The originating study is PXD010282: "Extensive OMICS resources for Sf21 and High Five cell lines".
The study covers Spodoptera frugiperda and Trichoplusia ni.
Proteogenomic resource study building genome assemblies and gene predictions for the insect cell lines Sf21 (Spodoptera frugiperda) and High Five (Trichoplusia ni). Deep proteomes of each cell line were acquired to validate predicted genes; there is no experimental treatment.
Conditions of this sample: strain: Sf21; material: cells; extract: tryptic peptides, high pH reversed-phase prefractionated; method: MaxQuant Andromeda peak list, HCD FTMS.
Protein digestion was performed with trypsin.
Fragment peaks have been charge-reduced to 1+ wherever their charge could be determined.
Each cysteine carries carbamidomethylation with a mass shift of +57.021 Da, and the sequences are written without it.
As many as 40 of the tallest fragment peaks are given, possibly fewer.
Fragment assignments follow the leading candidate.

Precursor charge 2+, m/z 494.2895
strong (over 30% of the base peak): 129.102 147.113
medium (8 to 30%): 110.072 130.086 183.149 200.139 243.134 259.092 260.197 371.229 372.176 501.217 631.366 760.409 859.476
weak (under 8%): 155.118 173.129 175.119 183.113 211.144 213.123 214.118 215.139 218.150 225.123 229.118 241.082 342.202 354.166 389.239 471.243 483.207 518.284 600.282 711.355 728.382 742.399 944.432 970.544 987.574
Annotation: y1 at 147.113, y2 at 260.197, y3 at 389.239, y4 at 518.284, y5 at 631.366, y6 at 760.409, y7 at 859.476, b6 at 728.382, y1-H2O at 129.102, y1-NH3 at 130.086, y3-H2O at 371.229, y6-H2O at 742.399, b2-NH3 at 211.144, b6-NH3 at 711.355, p at 987.574, internal VEL at 342.202, internal ELE-H2O at 354.166, internal ELE at 372.176, internal VELE at 471.243, internal ELEE at 501.217
Potential peptides:
- KVELEEIK - 99%
PTMs: none; Elemental formula: C44H78N10O15; Mass error: -0.4 ppm; Intensity explained: 70%; Bond coverage: 7 of 7; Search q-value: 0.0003; Neutral mass: 986.564 Da